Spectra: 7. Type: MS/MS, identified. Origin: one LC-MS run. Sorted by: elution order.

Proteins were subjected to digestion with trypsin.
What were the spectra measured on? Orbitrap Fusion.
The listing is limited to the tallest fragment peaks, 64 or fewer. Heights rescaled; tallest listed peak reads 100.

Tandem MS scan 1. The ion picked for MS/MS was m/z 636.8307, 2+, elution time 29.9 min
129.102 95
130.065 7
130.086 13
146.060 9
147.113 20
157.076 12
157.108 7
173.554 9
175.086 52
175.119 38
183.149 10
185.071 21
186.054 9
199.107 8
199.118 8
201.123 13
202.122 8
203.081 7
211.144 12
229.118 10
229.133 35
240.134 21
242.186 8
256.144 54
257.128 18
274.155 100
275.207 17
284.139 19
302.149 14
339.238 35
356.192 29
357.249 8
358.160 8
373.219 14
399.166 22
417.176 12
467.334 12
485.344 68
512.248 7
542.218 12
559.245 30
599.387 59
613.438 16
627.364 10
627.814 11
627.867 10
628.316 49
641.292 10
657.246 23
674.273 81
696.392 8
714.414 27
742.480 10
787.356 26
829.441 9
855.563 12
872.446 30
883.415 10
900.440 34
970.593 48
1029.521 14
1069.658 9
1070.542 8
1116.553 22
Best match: RSAEDDLLPTR (99%)
Assigned peaks: 175.119 y1; 373.219 y3; 599.387 y5; 714.414 y6; 829.441 y7; 1029.521 y9; 1116.553 y10; 559.245 b5; 674.273 b6; 787.356 b7; 900.440 b8; 157.108 y1-H2O; 356.192 y3-NH3; 542.218 b5-NH3; 657.246 b6-NH3; 883.415 b8-NH3; 872.446 a8; 628.316 precursor-NH3++

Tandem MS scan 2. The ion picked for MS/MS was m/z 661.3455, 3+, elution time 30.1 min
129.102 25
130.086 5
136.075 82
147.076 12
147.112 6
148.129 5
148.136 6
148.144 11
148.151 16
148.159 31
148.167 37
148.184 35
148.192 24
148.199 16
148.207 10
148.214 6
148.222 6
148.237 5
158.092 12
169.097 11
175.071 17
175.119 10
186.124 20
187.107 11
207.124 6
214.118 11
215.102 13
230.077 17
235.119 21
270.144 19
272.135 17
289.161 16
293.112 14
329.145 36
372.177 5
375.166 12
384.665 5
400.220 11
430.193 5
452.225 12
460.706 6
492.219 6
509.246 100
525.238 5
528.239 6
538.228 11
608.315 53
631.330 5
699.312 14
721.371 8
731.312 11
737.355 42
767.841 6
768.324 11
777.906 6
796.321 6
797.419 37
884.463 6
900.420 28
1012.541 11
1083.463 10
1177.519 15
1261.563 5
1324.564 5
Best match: VDNVLGEKDSKPYNYIK (90%)
Assigned peaks: 147.112 y1; 797.419 y6; 1012.541 y8; 721.371 y12++; 777.906 y13++; 884.463 y15++; 215.102 b2; 329.145 b3; 129.102 y1-H2O; 130.086 y1-NH3; 187.107 a2; 375.166 PYN internal; 430.193 GEKD internal; 538.228 PYNY internal; 136.075 Y immonium
Probable co-eluting peptide: SSLPHHM[+15.9949]GGYYEVGYGGR (3+), giving 175.071 b2; 175.119 y1; 289.161 y3; 452.225 y4; 509.246 y5; 608.315 y6; 737.355 y7; 900.420 y8; 1083.463 b10; 1177.519 y11; 1324.564 y12

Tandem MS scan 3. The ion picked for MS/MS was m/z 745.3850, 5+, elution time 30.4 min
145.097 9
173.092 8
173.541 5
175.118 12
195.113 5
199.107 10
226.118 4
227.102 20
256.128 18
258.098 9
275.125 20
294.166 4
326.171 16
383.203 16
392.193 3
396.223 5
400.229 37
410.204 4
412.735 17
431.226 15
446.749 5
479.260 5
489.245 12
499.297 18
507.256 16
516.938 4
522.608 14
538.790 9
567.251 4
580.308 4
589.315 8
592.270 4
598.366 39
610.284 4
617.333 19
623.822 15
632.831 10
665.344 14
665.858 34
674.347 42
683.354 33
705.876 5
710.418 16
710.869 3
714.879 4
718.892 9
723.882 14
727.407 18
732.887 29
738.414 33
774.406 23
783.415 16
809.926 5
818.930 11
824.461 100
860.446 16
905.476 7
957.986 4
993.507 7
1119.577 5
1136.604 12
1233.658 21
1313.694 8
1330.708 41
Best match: HHRPPIPGPSTSTVTATATTASSHPPPSQPEVVPQR (99%)
Assigned peaks: 175.118 y1; 400.229 y3; 499.297 y4; 598.366 y5; 727.407 y6; 824.461 y7; 412.735 y7++; 1136.604 y10; 1233.658 y11; 617.333 y11++; 1330.708 y12; 665.858 y12++; 957.986 y18++; 993.507 y19++; 275.125 b2; 431.226 b3; 738.414 b6; 446.749 b8++; 538.790 b10++; 589.315 b11++; 632.831 b12++; 683.354 b13++; 732.887 b14++; 783.415 b15++; 522.608 b15+++; 818.930 b16++; 383.203 y3-NH3; 1119.577 y10-NH3; 1313.694 y12-NH3; 256.128 b4-NH3++; 580.308 b11-H2O++; 623.822 b12-H2O++; 674.347 b13-H2O++; 723.882 b14-H2O++; 774.406 b15-H2O++; 809.926 b16-H2O++; 860.446 b17-H2O++; 710.418 a6; 145.097 TA-CO internal; 173.092 TA internal; 195.113 PP internal; 199.107 PE-CO internal; 226.118 QP internal; 227.102 PE internal; 294.166 HR internal; 326.171 PEV internal; 410.204 PPSQ internal; 507.256 PPPSQ internal

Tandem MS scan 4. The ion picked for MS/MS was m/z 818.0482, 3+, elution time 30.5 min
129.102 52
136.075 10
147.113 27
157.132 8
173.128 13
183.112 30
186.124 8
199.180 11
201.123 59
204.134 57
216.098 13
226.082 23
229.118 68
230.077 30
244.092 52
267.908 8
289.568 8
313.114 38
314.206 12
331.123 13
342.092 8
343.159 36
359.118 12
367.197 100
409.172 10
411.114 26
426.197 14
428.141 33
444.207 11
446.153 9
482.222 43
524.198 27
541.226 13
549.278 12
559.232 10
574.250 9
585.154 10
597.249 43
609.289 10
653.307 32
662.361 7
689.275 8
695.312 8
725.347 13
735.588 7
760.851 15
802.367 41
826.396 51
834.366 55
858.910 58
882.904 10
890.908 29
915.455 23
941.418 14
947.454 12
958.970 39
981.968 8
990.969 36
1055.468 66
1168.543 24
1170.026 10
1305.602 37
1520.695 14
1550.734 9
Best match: LDNESLIM[+15.9949]SQHLNDTKDDYGK (99%)
Assigned peaks: 147.113 y1; 204.134 y2; 367.197 y3; 482.222 y4; 597.249 y5; 725.347 y6; 826.396 y7; 941.418 y8; 1055.468 y9; 1168.543 y10; 1305.602 y11; 653.307 y11++; 1520.695 y13; 760.851 y13++; 834.366 y14++; 890.908 y15++; 947.454 y16++; 990.969 y17++; 1170.026 y20++; 229.118 b2; 343.159 b3; 559.232 b5; 129.102 y1-H2O; 186.124 y2-H2O; 802.367 y14-CH4SO++; 858.910 y15-CH4SO++; 915.455 y16-CH4SO++; 958.970 y17-CH4SO++; 981.968 y17-H2O++; 541.226 b5-H2O; 201.123 a2; 216.098 SQ internal; 226.082 NE-H2O internal; 230.077 DN internal; 244.092 NE internal; 313.114 NES-H2O internal; 314.206 SLI internal; 331.123 NES internal; 359.118 DNE internal; 444.207 NESL internal; 446.153 DNES internal; 136.075 Y immonium

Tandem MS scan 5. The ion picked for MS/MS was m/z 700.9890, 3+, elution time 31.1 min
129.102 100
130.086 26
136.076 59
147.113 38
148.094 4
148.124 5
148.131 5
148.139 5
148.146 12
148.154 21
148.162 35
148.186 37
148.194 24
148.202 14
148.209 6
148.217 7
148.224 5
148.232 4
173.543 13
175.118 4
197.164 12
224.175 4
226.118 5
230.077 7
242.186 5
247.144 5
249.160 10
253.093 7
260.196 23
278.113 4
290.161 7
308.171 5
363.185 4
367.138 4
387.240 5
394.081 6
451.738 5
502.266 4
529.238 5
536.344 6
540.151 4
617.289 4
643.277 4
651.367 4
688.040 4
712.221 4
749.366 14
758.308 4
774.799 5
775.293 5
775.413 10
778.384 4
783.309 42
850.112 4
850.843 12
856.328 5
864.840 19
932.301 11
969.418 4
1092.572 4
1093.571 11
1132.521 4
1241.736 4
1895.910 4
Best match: KLYNDGYDDDNHDYIIK (99%)
Assigned peaks: 147.113 y1; 260.196 y2; 536.344 y4; 651.367 y5; 451.738 y7++; 1132.521 y9; 242.186 b2; 783.309 b13++; 864.840 b14++; 129.102 y1-H2O; 130.086 y1-NH3; 224.175 b2-H2O; 387.240 b3-H2O; 502.266 b4-NH3; 617.289 b5-NH3; 774.799 b13-NH3++; 856.328 b14-NH3++; 367.138 DNH internal; 529.238 HDYI internal; 136.076 Y immonium

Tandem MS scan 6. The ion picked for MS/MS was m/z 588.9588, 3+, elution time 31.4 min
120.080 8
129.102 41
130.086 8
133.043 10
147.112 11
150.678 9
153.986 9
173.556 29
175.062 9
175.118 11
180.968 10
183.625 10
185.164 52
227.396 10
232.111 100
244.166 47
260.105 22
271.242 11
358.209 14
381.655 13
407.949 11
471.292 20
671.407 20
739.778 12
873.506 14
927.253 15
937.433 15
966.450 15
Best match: C[+57.0215]VVSM[+15.9949]QGNTTSIINPK (90%)
Assigned peaks: 147.112 y1; 244.166 y2; 358.209 y3; 471.292 y4; 671.407 y6; 873.506 y8; 260.105 b2; 129.102 y1-H2O; 130.086 y1-NH3; 133.043 a1; 232.111 a2

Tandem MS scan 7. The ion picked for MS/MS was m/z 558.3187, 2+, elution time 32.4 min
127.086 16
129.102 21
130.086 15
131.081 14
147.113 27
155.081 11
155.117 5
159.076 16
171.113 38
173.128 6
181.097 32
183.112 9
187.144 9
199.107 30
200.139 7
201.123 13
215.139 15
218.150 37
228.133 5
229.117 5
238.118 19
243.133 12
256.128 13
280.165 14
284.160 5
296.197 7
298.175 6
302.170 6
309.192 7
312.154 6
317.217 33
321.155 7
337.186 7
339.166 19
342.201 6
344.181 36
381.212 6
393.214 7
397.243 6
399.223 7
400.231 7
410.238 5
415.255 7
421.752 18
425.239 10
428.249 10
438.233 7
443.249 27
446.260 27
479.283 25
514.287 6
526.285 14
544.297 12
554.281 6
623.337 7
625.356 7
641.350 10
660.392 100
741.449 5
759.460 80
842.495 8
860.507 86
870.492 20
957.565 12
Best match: TGPTVTLEVAK (99%)
Assigned peaks: 147.113 y1; 218.150 y2; 317.217 y3; 446.260 y4; 660.392 y6; 759.460 y7; 860.507 y8; 957.565 y9; 479.283 y9++; 159.076 b2; 256.128 b3; 129.102 y1-H2O; 130.086 y1-NH3; 200.139 y2-H2O; 201.123 y2-NH3; 428.249 y4-H2O; 741.449 y7-H2O; 842.495 y8-H2O; 421.752 y8-H2O++; 238.118 b3-H2O; 339.166 b4-H2O; 438.233 b5-H2O; 131.081 a2; 228.133 a3; 127.086 GP-CO internal; 155.081 GP internal; 171.113 VA internal; 181.097 PT-H2O internal; 187.144 TL-CO internal; 199.107 PT internal; 215.139 TL internal; 229.117 EV internal; 243.133 LE internal; 280.165 PTV-H2O internal; 284.160 TVT-H2O internal; 298.175 PTV internal; 302.170 TVT internal; 342.201 LEV internal; 344.181 TLE internal; 399.223 PTVT internal; 415.255 TVTL internal; 443.249 VTLE internal; 641.350 PTVTLE internal